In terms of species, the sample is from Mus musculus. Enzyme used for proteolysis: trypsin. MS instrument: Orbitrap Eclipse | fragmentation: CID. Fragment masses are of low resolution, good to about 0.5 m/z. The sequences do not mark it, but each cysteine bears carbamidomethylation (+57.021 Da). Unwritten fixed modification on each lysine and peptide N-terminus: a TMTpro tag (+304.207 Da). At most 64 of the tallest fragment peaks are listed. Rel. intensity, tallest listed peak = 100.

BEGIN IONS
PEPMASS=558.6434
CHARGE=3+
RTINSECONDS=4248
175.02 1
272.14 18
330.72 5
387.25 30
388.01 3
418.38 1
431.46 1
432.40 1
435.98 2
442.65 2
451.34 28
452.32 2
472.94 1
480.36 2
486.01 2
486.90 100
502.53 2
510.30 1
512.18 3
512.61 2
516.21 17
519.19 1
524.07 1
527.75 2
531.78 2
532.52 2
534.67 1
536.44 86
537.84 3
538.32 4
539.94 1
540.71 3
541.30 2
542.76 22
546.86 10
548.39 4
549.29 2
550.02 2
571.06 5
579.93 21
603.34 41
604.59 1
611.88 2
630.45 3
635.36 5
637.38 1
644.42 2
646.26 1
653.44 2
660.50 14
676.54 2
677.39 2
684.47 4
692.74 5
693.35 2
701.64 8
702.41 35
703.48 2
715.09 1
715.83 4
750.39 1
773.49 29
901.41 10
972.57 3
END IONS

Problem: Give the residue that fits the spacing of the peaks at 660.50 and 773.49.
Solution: The difference is 112.99, which corresponds to leucine or isoleucine (L/I), residue mass 113.08.

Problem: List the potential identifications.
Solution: LNAGLQAVSEDPR
Match confidence: 0.99
Other possibilities: none close

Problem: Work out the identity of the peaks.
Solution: y2 = 272.14, y3 or y7²⁺ = 387.25, y8²⁺ or b6²⁺ = 451.34, b7²⁺ = 486.90, y4 = 516.21, y10²⁺ or b8²⁺ = 536.44, b9²⁺ = 579.93, b3 or y5 = 603.34, b10-H2O²⁺ = 635.36, b10²⁺ = 644.42, b4 = 660.50, b5 = 773.49, y8 = 901.41, b7 = 972.57

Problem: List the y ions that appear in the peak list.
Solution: y2, y4 and y8.

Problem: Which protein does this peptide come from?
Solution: Retinol-binding protein 3 (Rbp3, P49194), residues 372 to 384 (other genes whose proteins hold it: 1).

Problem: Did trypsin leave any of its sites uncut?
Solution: No.

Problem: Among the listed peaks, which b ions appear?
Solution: b4, b5, b7, b9 and b10.